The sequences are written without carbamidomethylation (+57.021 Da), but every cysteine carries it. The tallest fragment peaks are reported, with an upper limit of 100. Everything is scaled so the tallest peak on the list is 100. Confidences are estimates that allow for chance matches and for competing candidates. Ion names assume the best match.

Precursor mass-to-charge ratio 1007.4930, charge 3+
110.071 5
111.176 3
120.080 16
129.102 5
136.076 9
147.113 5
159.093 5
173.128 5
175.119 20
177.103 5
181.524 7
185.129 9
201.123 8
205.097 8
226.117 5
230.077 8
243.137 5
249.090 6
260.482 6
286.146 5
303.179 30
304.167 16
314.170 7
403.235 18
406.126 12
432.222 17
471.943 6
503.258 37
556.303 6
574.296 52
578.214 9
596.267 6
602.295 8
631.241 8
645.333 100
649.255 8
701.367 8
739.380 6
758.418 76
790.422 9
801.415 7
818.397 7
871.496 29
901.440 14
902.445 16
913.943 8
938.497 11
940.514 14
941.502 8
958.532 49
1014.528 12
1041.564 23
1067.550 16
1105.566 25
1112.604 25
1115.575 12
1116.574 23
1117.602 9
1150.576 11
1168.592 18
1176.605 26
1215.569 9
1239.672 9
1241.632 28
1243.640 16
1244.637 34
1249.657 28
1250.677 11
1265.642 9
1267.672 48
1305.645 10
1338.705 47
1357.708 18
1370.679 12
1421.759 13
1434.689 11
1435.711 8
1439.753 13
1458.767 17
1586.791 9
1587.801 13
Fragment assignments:
- 110.071: H immonium
- 120.080: F immonium
- 173.128: TV-CO internal
- 175.119: y1
- 177.103: a2
- 201.123: TV internal
- 205.097: b2
- 249.090: TM(+15.99) internal
- 303.179: y2
- 304.167: b3
- 403.235: b4
- 406.126: M(+15.99)EE internal
- 432.222: y3
- 503.258: y4
- 574.296: y5
- 645.333: y6
- 758.418: y7
- 871.496: y8
- 913.943: b17-H2O(2+)
- 940.514: y9-H2O
- 941.502: y9-NH3
- 958.532: y9
- 1041.564: y10-CH4SO
- 1067.550: b10
- 1105.566: y10
- 1112.604: y11-CH4SO
- 1150.576: b11-H2O
- 1168.592: b11
- 1176.605: y11
- 1239.672: a12
- 1249.657: b12-H2O
- 1267.672: b12
- 1305.645: y12
- 1338.705: b13
- 1421.759: b14-H2O
- 1434.689: y13
- 1439.753: b14
- 1586.791: b15
- 1587.801: b15+i
Peptide call: GFVVVGLHEETVATM(+15.99)EEAM(+15.99)SLIAAAEQR
Probability: 99%
Mods: oxidation on M15 and oxidation on M19 | Chemical formula: C129H210N34O45S2 | Precursor error: -2.0 ppm | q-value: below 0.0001 | Protein: Kinesin heavy chain, putative (TGME49_273560, A0A125YU28) | Protein positions: 256-283 | Observed mass: 3019.457 Da
Probable co-eluting peptide: LAELETLQTLAEVTYYR [z=2] - b2 185.129, b3 314.170, y4 602.295, y7 901.440, y8 1014.528, y9 1115.575, y10 1243.640

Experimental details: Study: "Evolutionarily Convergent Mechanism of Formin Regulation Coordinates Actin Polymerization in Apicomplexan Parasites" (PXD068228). The biological source of the sample is Toxoplasma gondii ME49. Conditions of this sample: strain: ME49; extract: in-gel tryptic digest. The sample was digested using trypsin. The instrument used was Orbitrap Eclipse.